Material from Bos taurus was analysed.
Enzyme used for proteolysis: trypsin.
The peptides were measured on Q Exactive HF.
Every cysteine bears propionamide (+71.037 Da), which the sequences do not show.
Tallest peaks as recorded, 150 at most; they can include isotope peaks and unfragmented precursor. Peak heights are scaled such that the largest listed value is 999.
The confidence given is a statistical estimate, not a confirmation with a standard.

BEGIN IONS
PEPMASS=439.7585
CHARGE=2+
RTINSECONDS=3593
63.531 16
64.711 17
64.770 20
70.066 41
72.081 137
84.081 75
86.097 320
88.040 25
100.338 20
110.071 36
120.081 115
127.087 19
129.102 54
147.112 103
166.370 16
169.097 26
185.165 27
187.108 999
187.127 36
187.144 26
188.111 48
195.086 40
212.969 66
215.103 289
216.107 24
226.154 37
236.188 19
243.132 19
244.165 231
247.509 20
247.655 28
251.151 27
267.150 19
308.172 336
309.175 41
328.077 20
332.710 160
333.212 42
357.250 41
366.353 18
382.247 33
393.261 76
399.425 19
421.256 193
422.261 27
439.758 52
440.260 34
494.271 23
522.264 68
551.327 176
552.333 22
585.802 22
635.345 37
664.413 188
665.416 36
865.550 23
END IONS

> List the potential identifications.
DVLGHIPK
ID confidence: firm

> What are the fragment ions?
70.066 (imm P) | 72.081 (imm V) | 84.081 (imm K-NH3) | 86.097 (imm L/I) | 88.040 (a1) | 110.071 (imm H) | 129.102 (y1-H2O) | 147.112 (y1) | 187.108 (a2) | 188.111 (a2+i) | 195.086 (int(GH)) | 215.103 (b2) | 216.107 (b2+i) | 226.154 (y2-H2O) | 244.165 (y2) | 247.655 (y4²⁺) | 251.151 (int(HI)) | 308.172 (int(LGH)) | 309.175 (int(LGH)+i) | 332.710 (y6²⁺) | 333.212 (y6²⁺+i) | 357.250 (y3) | 382.247 (y7²⁺) | 421.256 (int(LGHI)) | 422.261 (int(LGHI)+i) | 439.758 (precursor²⁺) | 440.260 (precursor²⁺+i) | 494.271 (a5) | 522.264 (b5) | 551.327 (y5) | 552.333 (y5+i) | 635.345 (b6) | 664.413 (y6) | 665.416 (y6+i)

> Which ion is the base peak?
m/z 187.108 = a2; the first 2 residues (DV), charge 1+, minus CO.

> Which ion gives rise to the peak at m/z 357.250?
The ion at m/z 357.250 is y3, corresponding to the last 3 residues (IPK), charge 1+.

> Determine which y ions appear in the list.
y1, y2, y3, y4, y5, y6 and y7.